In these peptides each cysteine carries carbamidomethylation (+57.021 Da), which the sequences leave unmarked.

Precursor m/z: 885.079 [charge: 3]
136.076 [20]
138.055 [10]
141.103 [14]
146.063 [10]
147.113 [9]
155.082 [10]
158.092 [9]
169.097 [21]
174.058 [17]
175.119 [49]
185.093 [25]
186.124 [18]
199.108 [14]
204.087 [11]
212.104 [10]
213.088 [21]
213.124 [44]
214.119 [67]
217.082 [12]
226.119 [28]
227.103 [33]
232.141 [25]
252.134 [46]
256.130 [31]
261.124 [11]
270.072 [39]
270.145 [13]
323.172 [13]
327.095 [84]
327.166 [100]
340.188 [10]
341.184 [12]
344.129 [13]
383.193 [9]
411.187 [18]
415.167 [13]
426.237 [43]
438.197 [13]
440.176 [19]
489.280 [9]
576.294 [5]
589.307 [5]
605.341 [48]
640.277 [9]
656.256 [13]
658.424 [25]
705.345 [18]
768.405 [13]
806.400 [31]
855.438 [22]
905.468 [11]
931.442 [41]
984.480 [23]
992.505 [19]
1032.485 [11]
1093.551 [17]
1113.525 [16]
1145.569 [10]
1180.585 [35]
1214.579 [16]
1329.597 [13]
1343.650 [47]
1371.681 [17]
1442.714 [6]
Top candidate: [Acetyl]-MEPATAPQPDMAPELTPEEEQATK
Probability correct: 90%
Close rivals: nothing close
Mods: acetylation on the N-terminus
Molecular formula: C112H177N27O43S2
Monoisotopic mass: 2652.1935 Da
Matched intensity: 10%
Backbone bonds with an ion: 9 of 23
Fragment ions: 931.442 [y(8)], 705.345 [y(6)], 174.058 [b(1)], 1371.681 [y(12)], 1032.485 [y(9)], 146.063 [a(1)], 1145.569 [y(10)], 147.113 [y(1)], 1442.714 [y(13)], 576.294 [y(5)]

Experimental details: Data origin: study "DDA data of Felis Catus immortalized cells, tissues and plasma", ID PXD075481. The sample was sourced from Felis catus. Sample conditions: material: brain tissue; health: healthy. enzyme=trypsin. How were the spectra acquired? On Q Exactive HF, using HCD.